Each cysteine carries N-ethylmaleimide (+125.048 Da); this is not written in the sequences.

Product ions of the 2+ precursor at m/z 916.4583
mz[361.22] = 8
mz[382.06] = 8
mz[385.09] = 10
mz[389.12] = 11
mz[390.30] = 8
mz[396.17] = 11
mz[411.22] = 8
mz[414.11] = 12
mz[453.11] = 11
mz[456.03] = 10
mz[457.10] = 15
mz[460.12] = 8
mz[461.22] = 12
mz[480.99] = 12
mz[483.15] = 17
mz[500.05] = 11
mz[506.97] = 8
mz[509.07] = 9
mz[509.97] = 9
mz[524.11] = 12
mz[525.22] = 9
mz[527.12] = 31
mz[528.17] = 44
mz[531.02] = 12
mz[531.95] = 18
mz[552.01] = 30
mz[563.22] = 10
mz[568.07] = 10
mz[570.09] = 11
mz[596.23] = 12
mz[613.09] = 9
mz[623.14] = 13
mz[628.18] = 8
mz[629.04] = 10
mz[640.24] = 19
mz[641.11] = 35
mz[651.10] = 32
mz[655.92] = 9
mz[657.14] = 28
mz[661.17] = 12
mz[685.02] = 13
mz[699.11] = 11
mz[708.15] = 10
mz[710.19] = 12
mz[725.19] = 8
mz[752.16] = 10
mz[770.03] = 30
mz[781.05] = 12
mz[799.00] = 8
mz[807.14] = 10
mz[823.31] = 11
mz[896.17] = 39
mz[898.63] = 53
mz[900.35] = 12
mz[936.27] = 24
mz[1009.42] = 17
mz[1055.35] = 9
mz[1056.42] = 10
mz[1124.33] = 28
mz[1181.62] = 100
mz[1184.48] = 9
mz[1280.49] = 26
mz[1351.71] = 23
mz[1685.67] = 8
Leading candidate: AFYVAVGDIDAM[Oxidation]TTTLK (prob. 0.99)
Monoisotopic mass: 1830.9074 Da
Error: -2.9 ppm
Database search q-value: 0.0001
Precursor neutral mass: 1830.902 Da
What each peak is: 1181.62 is y11; 896.17 is y8; 641.11 is y12^2+; 651.10 is b6; 552.01 is b5; 1124.33 is y10; 1280.49 is y12; 936.27 is b9; 1351.71 is y13; 1009.42 is y9; 623.14 is a6; 524.11 is a5; 781.05 is y7; 710.19 is y6; 480.99 is b4; 823.31 is b8; 453.11 is a4; 563.22 is y5; 708.15 is b7; 807.14 is y15^2+; 361.22 is y3; 382.06 is b3; 1685.67 is b16

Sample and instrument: The peptides come from proteins digested with trypsin. Fragmentation: CID; instrument: Orbitrap Fusion Lumos. MS2 resolution: low (0.5 m/z tolerance).